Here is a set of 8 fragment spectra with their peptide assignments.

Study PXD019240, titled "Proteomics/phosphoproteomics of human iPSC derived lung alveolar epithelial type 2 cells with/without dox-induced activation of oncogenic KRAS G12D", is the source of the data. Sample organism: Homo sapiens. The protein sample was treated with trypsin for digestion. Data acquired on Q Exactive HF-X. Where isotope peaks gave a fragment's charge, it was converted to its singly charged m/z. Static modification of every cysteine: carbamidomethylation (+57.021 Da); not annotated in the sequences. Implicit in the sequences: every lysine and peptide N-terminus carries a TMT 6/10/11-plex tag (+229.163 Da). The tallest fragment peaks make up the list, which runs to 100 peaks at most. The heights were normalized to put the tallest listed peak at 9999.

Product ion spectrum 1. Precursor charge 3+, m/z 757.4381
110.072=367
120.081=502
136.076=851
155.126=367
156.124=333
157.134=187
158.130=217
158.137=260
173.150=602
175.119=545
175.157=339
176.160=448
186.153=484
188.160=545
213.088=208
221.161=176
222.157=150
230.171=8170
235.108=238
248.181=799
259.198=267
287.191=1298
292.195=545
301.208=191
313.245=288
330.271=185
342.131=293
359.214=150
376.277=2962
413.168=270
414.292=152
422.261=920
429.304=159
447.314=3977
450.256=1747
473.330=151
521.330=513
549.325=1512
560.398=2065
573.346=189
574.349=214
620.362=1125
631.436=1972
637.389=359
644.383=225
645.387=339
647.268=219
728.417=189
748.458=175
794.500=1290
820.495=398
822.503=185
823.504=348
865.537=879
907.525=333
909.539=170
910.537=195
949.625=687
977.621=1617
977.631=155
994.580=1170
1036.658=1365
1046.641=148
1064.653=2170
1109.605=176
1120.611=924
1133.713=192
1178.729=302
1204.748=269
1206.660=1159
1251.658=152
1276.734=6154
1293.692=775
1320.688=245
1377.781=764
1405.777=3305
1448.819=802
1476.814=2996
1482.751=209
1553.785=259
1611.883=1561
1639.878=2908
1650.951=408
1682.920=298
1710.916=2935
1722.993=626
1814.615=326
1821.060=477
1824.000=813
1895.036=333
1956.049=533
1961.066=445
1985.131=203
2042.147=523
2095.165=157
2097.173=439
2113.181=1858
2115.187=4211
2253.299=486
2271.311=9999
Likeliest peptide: GYVAKSPDEAYAIAK
Match confidence: 99%
Other candidates: -
Modifications: only the fixed ones | Chemical formula: C96[13C]12H171N20[15N]3O29 | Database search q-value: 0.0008 | Order not shown by the fragments: none
What each peak is:
imm Y: 136.08
int. PD: 213.09
cleaved tag: 230.17
int. AY: 235.11
a1: 259.20
b1: 287.19
int. PDE: 342.13
y1: 376.28
int. PDEA: 413.17
a2: 422.26
y2-H2O: 429.30
y2: 447.31
b2: 450.26
a3: 521.33
b3: 549.33
y3: 560.40
b4: 620.36
y4: 631.44
int. PDEAYA: 647.27
y5: 794.50
y6: 865.54
a5: 949.63
b5: 977.62
y7: 994.58
a6: 1036.66
b6-H2O: 1046.64
b6: 1064.65
y8: 1109.61
y9: 1206.66
b8: 1276.73
y10: 1293.69
a9: 1377.78
b9: 1405.78
a10: 1448.82
b10: 1476.81
a11: 1611.88
b11: 1639.88
y11: 1650.95
a12: 1682.92
b12: 1710.92
y13: 1821.06
b13: 1824.00
b14: 1895.04

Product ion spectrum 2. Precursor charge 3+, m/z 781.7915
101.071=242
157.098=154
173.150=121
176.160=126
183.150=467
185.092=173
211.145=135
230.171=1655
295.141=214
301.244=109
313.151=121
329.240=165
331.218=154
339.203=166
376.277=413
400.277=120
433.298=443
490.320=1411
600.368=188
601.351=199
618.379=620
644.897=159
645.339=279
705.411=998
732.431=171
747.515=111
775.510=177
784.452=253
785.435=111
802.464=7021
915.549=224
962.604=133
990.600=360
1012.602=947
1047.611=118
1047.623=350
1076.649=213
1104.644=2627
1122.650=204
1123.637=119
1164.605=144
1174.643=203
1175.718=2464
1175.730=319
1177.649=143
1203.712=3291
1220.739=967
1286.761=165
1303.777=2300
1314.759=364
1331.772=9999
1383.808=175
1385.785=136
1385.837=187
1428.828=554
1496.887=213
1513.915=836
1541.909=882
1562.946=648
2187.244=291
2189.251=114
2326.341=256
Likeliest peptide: TSKSQGGVQPIPSQGGK
Match confidence: 99%
Other candidates: -
Modifications: only the fixed ones | Chemical formula: C93[13C]12H178N25[15N]3O31 | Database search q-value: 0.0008 | Order not shown by the fragments: S2-K3, S4-Q5
What each peak is:
imm Q: 101.07
int. GV: 157.10
int. PI-CO: 183.15
int. PS: 185.09
int. PI: 211.15
cleaved tag: 230.17
int. PSQ-H2O: 295.14
int. PSQ: 313.15
b1: 331.22
int. QPI: 339.20
y1: 376.28
y2: 433.30
y3: 490.32
y4-H2O: 600.37
y4-NH3: 601.35
y4: 618.38
y5: 705.41
a3: 747.52
b3: 775.51
y6-H2O: 784.45
y6-NH3: 785.44
y6: 802.46
y7: 915.55
a5: 962.60
b5: 990.60
y8: 1012.60
b6: 1047.62
a7: 1076.65
b7: 1104.64
y9-H2O: 1122.65
y9-NH3: 1123.64
a8: 1175.72
b8: 1203.71
a9: 1303.78
b9: 1331.77
b10: 1428.83
a11: 1513.92
b11: 1541.91

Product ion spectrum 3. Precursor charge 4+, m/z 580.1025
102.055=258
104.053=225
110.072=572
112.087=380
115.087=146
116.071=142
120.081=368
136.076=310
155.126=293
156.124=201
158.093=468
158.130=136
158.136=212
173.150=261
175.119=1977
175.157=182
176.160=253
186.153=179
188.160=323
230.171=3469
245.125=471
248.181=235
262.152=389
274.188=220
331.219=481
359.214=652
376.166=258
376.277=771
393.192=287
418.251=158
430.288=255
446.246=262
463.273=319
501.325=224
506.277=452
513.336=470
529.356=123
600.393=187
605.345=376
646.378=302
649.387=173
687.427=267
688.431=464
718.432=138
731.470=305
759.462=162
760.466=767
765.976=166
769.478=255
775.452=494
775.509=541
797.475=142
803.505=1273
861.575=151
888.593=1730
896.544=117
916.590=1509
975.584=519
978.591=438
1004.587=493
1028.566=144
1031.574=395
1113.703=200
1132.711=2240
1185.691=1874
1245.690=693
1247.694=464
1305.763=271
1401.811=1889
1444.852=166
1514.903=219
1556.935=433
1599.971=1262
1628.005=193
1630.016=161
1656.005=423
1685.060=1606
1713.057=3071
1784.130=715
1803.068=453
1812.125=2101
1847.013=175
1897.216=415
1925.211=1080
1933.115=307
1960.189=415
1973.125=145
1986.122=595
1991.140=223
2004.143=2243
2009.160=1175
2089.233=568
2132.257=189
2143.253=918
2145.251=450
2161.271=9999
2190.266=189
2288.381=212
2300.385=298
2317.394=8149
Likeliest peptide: ESKLPGDKGLVLMSR
Match confidence: 99%
Other candidates: -
Modifications: only the fixed ones | Chemical formula: C94[13C]12H184N23[15N]3O28S | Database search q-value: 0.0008 | Order not shown by the fragments: P5-D7
What each peak is:
imm E: 102.06
imm M: 104.05
imm R-NH3: 112.09
y1-NH3: 158.09
y1: 175.12
cleaved tag: 230.17
y2-NH3: 245.13
y2: 262.15
a1: 331.22
b1: 359.21
y3-NH3: 376.17
y3: 393.19
a2: 418.25
b2: 446.25
y4: 506.28
y5: 605.35
y6: 718.43
y7: 775.45
a3: 775.51
int. PGDKGL: 797.48
b3: 803.51
a4: 888.59
b4: 916.59
y8: 1132.71
b7: 1185.69
y11: 1401.81
y12: 1514.90
b9: 1599.97
a10: 1685.06
b10: 1713.06
a11: 1784.13
b11: 1812.13
a12: 1897.22
b12: 1925.21
prec: 2317.39

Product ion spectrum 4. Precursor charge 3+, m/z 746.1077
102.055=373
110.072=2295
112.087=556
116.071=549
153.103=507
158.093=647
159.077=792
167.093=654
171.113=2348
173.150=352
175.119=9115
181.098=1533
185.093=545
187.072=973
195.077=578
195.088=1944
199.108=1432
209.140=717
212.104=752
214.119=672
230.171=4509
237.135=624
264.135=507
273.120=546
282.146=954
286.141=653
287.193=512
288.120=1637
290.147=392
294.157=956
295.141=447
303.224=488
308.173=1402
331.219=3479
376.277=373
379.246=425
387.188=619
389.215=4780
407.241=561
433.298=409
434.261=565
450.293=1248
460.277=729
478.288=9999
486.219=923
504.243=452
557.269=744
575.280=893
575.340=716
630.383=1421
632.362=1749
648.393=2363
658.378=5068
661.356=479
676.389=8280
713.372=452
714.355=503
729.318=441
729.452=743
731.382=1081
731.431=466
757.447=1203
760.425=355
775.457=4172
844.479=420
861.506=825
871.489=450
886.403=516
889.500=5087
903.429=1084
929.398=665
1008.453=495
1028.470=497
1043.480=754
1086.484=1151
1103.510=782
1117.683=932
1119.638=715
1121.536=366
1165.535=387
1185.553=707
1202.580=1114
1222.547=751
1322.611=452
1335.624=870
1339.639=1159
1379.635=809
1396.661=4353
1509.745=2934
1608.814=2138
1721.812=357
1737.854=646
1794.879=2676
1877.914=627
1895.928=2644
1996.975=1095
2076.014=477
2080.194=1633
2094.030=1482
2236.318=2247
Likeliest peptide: GCTIVKPFNLSQGK
Match confidence: 90%
Other candidates: -
Modifications: only the fixed ones | Chemical formula: C92[13C]12H173N22[15N]3O26S | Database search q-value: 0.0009 | Order not shown by the fragments: C2-I4, P7-L10, S11-Q12
What each peak is:
cleaved tag: 230.17
b1: 287.19
y1: 376.28
y2: 433.30
y4-H2O: 630.38
y4: 648.39
b4: 661.36
b5: 760.43
b6: 1117.68
y8: 1119.64
prec: 2236.32

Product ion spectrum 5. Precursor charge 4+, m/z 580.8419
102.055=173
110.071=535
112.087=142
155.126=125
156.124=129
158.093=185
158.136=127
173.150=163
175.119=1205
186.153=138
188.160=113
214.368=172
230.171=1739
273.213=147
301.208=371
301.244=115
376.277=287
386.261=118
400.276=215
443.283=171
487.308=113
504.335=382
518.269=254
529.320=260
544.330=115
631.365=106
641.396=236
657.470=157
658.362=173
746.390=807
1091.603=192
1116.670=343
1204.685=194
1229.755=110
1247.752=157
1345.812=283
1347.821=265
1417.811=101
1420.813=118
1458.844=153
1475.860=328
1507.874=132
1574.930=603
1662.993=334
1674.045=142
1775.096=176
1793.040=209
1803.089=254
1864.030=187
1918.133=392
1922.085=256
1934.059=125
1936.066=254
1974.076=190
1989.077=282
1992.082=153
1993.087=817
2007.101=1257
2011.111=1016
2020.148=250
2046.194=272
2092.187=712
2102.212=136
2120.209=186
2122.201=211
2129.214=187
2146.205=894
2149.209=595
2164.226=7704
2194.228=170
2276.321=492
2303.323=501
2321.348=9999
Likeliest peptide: AVEETKLSKENQTR
Match confidence: 90%
Other candidates: -
Modifications: only the fixed ones | Chemical formula: C91[13C]12H177N24[15N]3O32 | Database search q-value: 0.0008 | Order not shown by the fragments: T5-K6, S8-K9, N11-T13
What each peak is:
imm E: 102.06
imm R-NH3: 112.09
y1-NH3: 158.09
y1: 175.12
cleaved tag: 230.17
a1: 273.21
b1: 301.21
b2: 400.28
y4: 518.27
b3: 529.32
b4: 658.36
y7: 1091.60
b6: 1116.67
y8: 1204.69
b7: 1229.76
y10: 1662.99
b9: 1674.05
a10: 1775.10
b10: 1803.09
y13: 2020.15
b13-NH3: 2129.21

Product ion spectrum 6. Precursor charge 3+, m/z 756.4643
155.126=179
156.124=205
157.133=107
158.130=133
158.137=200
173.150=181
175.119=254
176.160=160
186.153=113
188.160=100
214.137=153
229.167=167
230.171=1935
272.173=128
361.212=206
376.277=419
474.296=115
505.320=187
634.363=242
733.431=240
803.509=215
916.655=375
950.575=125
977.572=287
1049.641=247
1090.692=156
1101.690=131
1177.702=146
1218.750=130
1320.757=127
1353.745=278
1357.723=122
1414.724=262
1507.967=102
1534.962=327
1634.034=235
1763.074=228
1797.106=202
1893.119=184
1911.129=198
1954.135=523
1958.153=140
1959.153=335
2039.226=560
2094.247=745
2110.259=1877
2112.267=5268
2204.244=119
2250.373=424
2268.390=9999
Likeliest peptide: SKEFVQKVEEK
Match confidence: 90%
Other candidates: -
Modifications: only the fixed ones | Chemical formula: C92[13C]16H179N19[15N]4O28 | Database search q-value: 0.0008 | Order not shown by the fragments: S1-E3
What each peak is:
cleaved tag: 230.17
y1: 376.28
y2: 505.32
y3: 634.36
y4: 733.43
b3: 803.51
b4: 950.58
b5: 1049.64
y5: 1090.69
b6: 1177.70
y6: 1218.75
b7: 1534.96
b8: 1634.03
b9: 1763.07

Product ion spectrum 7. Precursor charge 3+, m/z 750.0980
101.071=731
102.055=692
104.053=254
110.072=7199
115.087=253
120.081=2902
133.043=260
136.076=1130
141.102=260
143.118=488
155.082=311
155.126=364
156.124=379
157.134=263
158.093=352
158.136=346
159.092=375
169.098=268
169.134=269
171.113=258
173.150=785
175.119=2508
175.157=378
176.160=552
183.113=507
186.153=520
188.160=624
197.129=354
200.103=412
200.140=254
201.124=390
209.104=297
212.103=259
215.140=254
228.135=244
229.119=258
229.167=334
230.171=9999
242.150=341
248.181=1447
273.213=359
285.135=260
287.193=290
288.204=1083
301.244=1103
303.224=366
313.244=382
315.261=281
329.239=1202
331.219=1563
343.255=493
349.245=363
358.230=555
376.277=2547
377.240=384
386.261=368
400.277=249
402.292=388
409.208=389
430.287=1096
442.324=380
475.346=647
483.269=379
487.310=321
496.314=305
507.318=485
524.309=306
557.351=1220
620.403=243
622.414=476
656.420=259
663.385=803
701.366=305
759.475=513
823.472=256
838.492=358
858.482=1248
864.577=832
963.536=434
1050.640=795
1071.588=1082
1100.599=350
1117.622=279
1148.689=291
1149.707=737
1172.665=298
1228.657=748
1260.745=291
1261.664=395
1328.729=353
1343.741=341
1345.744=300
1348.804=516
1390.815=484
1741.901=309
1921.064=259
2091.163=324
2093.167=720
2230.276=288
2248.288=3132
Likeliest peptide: VLDVSDLESVTSKEIR
Match confidence: 90%
Other candidates: -
Modifications: only the fixed ones | Chemical formula: C92[13C]8H172N22[15N]2O33 | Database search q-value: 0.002 | Order not shown by the fragments: S5-D6, L7-E8, S9-E14
What each peak is:
imm E: 102.06
y1-NH3: 158.09
y1: 175.12
cleaved tag: 230.17
y2: 288.20
a1: 301.24
b1: 329.24
b2: 442.32
b3: 557.35
b4: 656.42
b6: 858.48
b8: 1100.60
y8: 1148.69
y10: 1390.82
prec: 2248.29

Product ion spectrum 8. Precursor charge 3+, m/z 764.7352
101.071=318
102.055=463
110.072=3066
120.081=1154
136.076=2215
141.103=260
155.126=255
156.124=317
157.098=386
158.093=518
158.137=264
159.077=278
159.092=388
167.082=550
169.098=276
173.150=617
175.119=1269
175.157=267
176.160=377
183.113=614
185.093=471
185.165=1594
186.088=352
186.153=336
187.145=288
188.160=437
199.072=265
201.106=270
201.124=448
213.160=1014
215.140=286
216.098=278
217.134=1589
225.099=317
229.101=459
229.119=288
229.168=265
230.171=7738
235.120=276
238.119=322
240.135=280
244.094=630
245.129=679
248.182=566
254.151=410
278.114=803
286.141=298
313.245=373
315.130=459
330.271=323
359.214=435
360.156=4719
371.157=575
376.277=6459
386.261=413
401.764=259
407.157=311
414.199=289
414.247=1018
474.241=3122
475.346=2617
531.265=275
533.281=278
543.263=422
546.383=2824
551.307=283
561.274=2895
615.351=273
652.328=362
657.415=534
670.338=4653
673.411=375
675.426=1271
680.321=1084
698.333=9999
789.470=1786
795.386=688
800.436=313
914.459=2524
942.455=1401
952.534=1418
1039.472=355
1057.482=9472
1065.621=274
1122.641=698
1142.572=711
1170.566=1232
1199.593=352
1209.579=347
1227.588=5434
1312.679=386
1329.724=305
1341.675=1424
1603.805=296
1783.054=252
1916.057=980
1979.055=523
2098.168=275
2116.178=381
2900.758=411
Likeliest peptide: EDSHPFDLGLYNEAVK
Match confidence: 99%
Other candidates: -
Modifications: only the fixed ones | Chemical formula: C98[13C]8H160N22[15N]2O32 | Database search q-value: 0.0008 | Order not shown by the fragments: none
What each peak is:
imm E: 102.06
imm H: 110.07
imm F: 120.08
imm Y: 136.08
int. DL-CO: 201.12
int. NE-CO: 216.10
int. PF-CO: 217.13
int. SH: 225.10
int. DL: 229.12
cleaved tag: 230.17
int. HP: 235.12
int. NE: 244.09
int. PF: 245.13
int. YN: 278.11
int. DLG: 286.14
int. NEA: 315.13
b1: 359.21
int. PFD: 360.16
y1: 376.28
int. YNE: 407.16
int. NEAV: 414.20
b2: 474.24
y2: 475.35
a3: 533.28
b3-H2O: 543.26
y3: 546.38
b3: 561.27
y4-H2O: 657.42
a4: 670.34
y4: 675.43
b4-H2O: 680.32
b4: 698.33
y5: 789.47
b5: 795.39
a6: 914.46
b6: 942.46
y6: 952.53
b7-H2O: 1039.47
b7: 1057.48
y7: 1065.62
y8: 1122.64
a8: 1142.57
b8: 1170.57
a9: 1199.59
b9-H2O: 1209.58
b9: 1227.59